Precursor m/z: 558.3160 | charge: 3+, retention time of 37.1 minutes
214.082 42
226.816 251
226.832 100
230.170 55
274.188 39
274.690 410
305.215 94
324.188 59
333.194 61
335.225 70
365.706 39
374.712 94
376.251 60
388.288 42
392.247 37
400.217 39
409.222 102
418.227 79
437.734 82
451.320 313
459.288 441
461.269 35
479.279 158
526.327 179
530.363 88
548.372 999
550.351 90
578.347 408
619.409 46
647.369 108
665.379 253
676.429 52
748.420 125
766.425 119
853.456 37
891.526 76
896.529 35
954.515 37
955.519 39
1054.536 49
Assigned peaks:
ion	m/z
y2	548.372
y2^2	274.690
b3	578.347
y1	451.320
b4	665.379
b2	479.279
b5-H2O	748.420
b5	766.425
b4-H2O	647.369
intact tag	305.215
a3	550.351
y2-H2O	530.363
y4	676.429
b9	1054.536
y3	619.409
b6	853.456
b1	392.247
b2-H2O	461.269
Likeliest peptide: [+304.2071]-SSVSTSGSGAPK[+304.2071], probability 99%
PTMs: a TMTpro tag on the N-terminus and a TMTpro tag on K12 | Precursor mass error: -1.6 ppm | Explained intensity: 63% | Backbone bonds with an ion: 10 of 11

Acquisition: The protease used was trypsin. What were the spectra measured on? Orbitrap Fusion Lumos.